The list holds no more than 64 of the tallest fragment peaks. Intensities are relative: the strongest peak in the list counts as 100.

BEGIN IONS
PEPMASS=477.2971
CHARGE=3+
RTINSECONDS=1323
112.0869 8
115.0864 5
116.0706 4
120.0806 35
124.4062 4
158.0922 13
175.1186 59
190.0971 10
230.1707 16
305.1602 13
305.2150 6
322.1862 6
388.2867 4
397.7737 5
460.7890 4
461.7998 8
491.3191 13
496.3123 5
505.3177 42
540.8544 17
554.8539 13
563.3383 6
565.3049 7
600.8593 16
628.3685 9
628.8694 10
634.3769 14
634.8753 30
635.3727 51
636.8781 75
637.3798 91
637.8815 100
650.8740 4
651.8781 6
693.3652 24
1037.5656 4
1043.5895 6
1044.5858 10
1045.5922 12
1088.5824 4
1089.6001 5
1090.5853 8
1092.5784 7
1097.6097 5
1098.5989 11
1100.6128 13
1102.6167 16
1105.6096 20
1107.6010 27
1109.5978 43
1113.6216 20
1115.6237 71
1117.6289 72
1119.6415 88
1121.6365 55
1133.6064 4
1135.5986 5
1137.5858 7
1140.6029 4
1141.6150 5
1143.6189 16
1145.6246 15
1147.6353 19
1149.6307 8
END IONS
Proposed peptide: (+304.21)-K(+304.21)GAGSVFR - 99%
Formula: C52[13C]14H110N14[15N]4O16
Calculated mass: 1428.8698 Da
Mass error: -0.2 ppm
Matched intensity: 19%
Backbone bonds with an ion: 7 of 7
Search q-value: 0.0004
From protein: Large ribosomal subunit protein uL2 (RPL8, P62917)
Protein's organism: Homo sapiens
Order not shown by the fragments: none
Fragment annotation: 175.1186 is y_1; 505.3177 is b_5++; 120.0806 is F immonium; 693.3652 is y_7; 158.0922 is y_1-NH3; 305.1602 is y_2-NH3; 554.8539 is b_6++; 461.7998 is b_4++; 112.0869 is R-NH3 immonium; 565.3049 is y_5; 322.1862 is y_2; 305.2150 is cleaved tag; 496.3123 is b_5-H2O++; 397.7737 is b_2++

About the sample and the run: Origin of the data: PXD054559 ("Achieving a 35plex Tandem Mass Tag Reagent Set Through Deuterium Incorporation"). Sample origin: Homo sapiens. Sample conditions: material: cells. Proteins were subjected to digestion with trypsin. Method used for fragmentation: HCD.